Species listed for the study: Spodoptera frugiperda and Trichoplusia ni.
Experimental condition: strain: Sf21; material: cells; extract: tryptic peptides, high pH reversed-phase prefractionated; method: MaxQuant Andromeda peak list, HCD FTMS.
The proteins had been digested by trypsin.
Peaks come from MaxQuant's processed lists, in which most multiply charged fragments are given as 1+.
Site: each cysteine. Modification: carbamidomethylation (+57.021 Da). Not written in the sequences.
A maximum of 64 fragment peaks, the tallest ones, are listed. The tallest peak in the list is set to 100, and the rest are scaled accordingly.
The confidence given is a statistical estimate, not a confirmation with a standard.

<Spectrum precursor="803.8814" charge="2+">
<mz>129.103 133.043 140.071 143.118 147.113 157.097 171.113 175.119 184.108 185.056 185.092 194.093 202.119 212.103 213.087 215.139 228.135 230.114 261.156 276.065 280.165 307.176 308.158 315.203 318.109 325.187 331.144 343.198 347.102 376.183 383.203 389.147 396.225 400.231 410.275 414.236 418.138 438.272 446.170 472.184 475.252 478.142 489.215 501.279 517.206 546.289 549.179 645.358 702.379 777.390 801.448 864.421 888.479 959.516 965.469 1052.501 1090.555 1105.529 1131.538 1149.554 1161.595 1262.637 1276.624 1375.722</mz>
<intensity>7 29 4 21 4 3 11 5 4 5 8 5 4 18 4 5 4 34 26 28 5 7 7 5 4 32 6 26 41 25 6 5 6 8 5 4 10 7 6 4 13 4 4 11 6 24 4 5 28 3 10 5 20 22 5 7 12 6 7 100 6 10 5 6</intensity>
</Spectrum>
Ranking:
- AVCDAMASVGVAVDGGK: 99%
Modifications: only the fixed ones
Chemical formula: C65H111N19O24S2
Calculated monoisotopic mass: 1605.7491 Da
Share of listed intensity explained: 48%
Precursor neutral mass: 1605.748 Da
Order taken from the database: A1-V2
Peak annotations:
- y1+, 147.113
- y3+, 261.156
- y4+, 376.183
- y5+, 475.252
- y6+, 546.289
- y7+, 645.358
- y8+, 702.379
- y9+, 801.448
- y10+, 888.479
- y11+, 959.516
- y12+, 1090.555
- y13+, 1161.595
- y14+, 1276.624
- b2+, 171.113
- b3+, 331.144
- b4+, 446.170
- b5+, 517.206
- y1-H2O+, 129.103
- a2+, 143.118
- a5+, 489.215
- int(GVA), 228.135
- int(DAM), 318.109
- int(SVGV), 343.198
- int(CDA), 347.102
- int(DAMA), 389.147
- int(CDAM), 478.142
- imm. C(cam), 133.043